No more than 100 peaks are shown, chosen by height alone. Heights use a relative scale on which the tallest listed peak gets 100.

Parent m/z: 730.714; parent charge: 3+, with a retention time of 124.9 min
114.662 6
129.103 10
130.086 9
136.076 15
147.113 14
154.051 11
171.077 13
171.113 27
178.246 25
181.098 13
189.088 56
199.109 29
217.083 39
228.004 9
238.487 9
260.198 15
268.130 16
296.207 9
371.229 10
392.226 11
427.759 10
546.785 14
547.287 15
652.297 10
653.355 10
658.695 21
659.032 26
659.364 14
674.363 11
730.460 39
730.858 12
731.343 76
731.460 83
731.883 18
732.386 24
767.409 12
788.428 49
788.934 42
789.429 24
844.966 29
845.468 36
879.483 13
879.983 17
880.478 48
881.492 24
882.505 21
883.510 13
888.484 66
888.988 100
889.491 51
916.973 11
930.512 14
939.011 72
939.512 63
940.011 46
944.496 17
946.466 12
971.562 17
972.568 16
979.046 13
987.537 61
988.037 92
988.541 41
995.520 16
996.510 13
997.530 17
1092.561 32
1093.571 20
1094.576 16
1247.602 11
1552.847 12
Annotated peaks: 888.988 [y16²⁺+i], 988.037 [y18²⁺+i], 939.011 [y17²⁺], 888.484 [y16²⁺], 939.512 [y17²⁺+i], 987.537 [y18²⁺], 189.088 [a2], 889.491 [y16²⁺+2i], 788.428 [y14²⁺], 880.478 [y8], 940.011 [y17²⁺+2i], 788.934 [y14²⁺+i], 988.541 [y18²⁺+2i], 217.083 [b2], 845.468 [y15²⁺+i], 1092.561 [y10], 844.966 [y15²⁺], 199.109 [PT internal], 171.113 [GI internal], 659.032 [y18³⁺+i], 789.429 [y14²⁺+2i], 658.695 [y18³⁺], 1093.571 [y10+i], 879.983 [y16-NH3²⁺], 1094.576 [y10+2i], 995.520 [y9], 547.287 [y10²⁺+i], 260.198 [y2], 136.076 [imm Y], 546.785 [y10²⁺], 659.364 [y18³⁺+2i], 147.113 [y1], 879.483 [y16-H2O²⁺], 181.098 [PT-H2O internal], 674.363 [y12²⁺], 129.103 [y1-H2O], 653.355 [y5], 130.086 [y1-NH3]
Rank 1: SEPTSLIDRVPN[Deamidated]GGITEYIK [high, 99%]
Mods: deamidation on N12
Elemental formula: C96H156N24O34
Intensity explained: 67%
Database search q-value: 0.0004
Taxon: Caenorhabditis elegans

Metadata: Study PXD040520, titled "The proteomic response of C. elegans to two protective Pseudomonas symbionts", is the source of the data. Sample organism: Caenorhabditis elegans. Digestion protease: trypsin. The mass spectrometer used was Orbitrap Fusion Lumos, with HCD as the fragmentation method.